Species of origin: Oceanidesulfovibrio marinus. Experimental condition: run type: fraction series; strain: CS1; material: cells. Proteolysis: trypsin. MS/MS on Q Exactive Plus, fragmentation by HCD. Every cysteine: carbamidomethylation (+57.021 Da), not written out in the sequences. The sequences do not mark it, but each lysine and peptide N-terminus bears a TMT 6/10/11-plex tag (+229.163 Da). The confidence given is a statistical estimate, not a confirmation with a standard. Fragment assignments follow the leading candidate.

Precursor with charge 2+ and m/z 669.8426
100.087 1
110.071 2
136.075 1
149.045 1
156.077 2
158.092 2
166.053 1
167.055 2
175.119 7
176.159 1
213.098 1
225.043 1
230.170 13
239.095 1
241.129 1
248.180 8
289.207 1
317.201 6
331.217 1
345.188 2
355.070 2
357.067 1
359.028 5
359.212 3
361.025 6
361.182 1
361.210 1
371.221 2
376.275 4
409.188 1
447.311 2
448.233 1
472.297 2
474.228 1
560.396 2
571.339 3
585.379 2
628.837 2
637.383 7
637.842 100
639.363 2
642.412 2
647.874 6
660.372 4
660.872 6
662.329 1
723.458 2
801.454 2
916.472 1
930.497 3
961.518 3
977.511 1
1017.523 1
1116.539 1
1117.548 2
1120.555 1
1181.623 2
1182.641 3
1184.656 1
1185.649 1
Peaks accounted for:
158.09 y1-NH3+
175.12 y1+
230.17 whole tag
331.22 a1+
345.19 y3-CH4SO+
359.21 b1+
409.19 y3+
472.30 b2+
474.23 y4-CH4SO+
585.38 b3+
637.84 precursor-CH4SO++
801.45 b5+
916.47 y8-CH4SO+
930.50 b6+
1017.52 b7+
Proposed sequence: ELLSEESM[+15.9949]R, probable
Mods: oxidation on M8 | Theoretical neutral mass: 1337.6700 Da | Error: +0.5 ppm | Explained intensity: 57% | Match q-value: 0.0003 | Neutral mass: 1337.671 Da